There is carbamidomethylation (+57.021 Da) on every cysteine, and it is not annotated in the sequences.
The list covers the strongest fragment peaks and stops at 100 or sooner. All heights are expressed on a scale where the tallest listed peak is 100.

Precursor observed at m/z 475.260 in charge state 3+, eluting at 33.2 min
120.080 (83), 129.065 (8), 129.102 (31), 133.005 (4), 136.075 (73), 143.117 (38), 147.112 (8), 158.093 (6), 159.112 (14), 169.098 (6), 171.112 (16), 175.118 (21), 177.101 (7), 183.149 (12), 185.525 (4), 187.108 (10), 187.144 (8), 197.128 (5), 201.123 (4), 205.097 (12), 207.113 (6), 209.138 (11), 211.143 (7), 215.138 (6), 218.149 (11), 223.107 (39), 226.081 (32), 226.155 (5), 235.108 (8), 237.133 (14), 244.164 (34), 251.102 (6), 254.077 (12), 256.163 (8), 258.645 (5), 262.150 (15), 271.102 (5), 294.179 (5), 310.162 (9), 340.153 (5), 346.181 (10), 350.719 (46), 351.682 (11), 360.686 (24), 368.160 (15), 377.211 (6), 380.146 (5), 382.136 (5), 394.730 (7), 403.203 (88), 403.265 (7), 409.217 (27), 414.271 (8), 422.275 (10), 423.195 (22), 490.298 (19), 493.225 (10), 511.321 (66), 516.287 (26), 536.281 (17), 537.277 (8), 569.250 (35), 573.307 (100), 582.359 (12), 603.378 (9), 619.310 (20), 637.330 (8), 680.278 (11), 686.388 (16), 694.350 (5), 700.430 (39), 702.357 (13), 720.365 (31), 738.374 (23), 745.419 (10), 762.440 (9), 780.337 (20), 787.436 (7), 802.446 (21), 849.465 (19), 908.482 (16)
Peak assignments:
  175.118 y1 +R
  346.181 y3 +GN
  403.203 y4 +G
  516.287 y5 +L
  258.645 y5++
  573.307 y6 +G
  686.388 y7 +L
  787.436 y8 +T
  237.133 b2 +HV
  423.195 b4 +GE
  536.281 b5 +I
  637.330 b6 +T
  738.374 b7 +T
  908.482 b9 +LG
  158.093 y1-NH3
  619.310 b6-H2O
  310.162 b6-H2O++
  720.365 b7-H2O
  360.686 b7-H2O++
  209.138 a2
First choice: HVGEITTLGLGGNR (prob. 99%)
Chemical formula: C60H102N20O20 | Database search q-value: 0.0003 | Organism: Caenorhabditis elegans | Measured neutral mass: 1422.758 Da | Order taken from the database: H1-V2, G3-E4, G12-N13

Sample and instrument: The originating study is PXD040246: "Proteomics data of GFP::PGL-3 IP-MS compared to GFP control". Species: Caenorhabditis elegans. Digest: trypsin. Instrument = Orbitrap Exploris 480; fragmentation = HCD.